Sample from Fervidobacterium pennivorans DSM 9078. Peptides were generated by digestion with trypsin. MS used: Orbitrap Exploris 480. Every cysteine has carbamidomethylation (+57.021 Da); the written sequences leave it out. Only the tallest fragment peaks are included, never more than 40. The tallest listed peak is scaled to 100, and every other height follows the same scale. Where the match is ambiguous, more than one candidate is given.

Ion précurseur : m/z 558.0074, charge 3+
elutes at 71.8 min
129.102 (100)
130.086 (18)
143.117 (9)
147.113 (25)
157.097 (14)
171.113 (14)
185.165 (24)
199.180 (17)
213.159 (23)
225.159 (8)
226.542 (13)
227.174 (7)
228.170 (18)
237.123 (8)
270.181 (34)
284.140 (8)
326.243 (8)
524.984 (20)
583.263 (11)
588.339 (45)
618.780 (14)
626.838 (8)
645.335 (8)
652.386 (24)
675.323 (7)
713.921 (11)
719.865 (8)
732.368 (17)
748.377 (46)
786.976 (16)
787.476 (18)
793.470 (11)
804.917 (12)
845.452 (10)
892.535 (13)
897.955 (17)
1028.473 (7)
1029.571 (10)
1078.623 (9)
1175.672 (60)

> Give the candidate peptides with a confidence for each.
VGLVKPWVFRPFVK
Chance of being right: 0.99

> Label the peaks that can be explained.
129.102 = a2+, 130.086 = y1-NH3+, 143.117 = internal GL-CO, 147.113 = y1+, 157.097 = b2+, 171.113 = internal GL, 185.165 = internal LV-CO, 213.159 = internal LV, 228.170 = y2-H2O+, 270.181 = b3+, 284.140 = internal PW, 524.984 = y13+++, 588.339 = y9++, 652.386 = y10++, 713.921 = b12++, 786.976 = y13++, 787.476 = y13++ M+1, 793.470 = y6+, 892.535 = y7+, 1078.623 = y8+, 1175.672 = y9+